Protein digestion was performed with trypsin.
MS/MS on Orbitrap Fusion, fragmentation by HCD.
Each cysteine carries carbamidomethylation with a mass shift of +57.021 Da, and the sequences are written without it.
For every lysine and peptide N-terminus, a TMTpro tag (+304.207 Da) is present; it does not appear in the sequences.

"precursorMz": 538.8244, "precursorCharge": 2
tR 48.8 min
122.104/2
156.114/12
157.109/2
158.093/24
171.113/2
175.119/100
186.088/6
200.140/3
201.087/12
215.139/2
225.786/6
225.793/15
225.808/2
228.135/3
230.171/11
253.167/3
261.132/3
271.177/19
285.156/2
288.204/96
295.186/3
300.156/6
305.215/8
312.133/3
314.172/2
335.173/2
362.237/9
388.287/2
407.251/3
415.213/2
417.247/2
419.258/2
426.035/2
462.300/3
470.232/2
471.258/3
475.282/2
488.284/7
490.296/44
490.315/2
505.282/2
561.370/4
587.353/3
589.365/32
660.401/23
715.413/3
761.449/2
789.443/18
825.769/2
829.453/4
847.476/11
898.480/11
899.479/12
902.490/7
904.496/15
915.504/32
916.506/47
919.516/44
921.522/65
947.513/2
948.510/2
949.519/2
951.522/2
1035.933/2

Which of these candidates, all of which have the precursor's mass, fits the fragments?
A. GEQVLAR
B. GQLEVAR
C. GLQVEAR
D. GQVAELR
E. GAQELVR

GQVAELR, candidate D.

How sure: 0.98
Identified fragments: 157.109 = y1-H2O | 158.093 = y1-NH3 | 171.113 = VA internal | 175.119 = y1 | 200.140 = QV-CO internal | 201.087 = AE internal | 228.135 = QV internal | 271.177 = y2-NH3 | 288.204 = y2 | 300.156 = VAE internal | 305.215 = tag ion | 314.172 = AEL internal | 362.237 = b1 | 417.247 = y3 | 462.300 = a2 | 471.258 = y4-NH3 | 488.284 = y4 | 490.296 = b2 | 561.370 = a3 | 587.353 = y5 | 589.365 = b3 | 660.401 = b4 | 715.413 = y6 | 761.449 = a5 | 789.443 = b5